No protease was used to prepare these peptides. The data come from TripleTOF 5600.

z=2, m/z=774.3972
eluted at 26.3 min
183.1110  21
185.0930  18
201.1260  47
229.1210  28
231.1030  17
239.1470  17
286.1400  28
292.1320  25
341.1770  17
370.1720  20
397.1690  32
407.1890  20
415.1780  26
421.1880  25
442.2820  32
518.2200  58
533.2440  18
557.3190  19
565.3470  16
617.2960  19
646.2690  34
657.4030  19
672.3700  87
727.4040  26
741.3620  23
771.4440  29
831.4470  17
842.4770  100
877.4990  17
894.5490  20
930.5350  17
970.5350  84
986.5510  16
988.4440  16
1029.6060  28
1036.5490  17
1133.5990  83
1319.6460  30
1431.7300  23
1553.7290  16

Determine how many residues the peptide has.
14 residues long.

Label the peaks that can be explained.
[(201.1260, "a2"), (229.1210, "b2"), (231.1030, "internal TE"), (286.1400, "b3"), (292.1320, "internal YQ"), (397.1690, "b4-H2O"), (415.1780, "b4"), (442.2820, "y4"), (672.3700, "y6"), (771.4440, "y7"), (842.4770, "y8"), (970.5350, "y9"), (1133.5990, "y10"), (1319.6460, "y12")]

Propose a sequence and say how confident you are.
DLGEYQAVTELGRP, high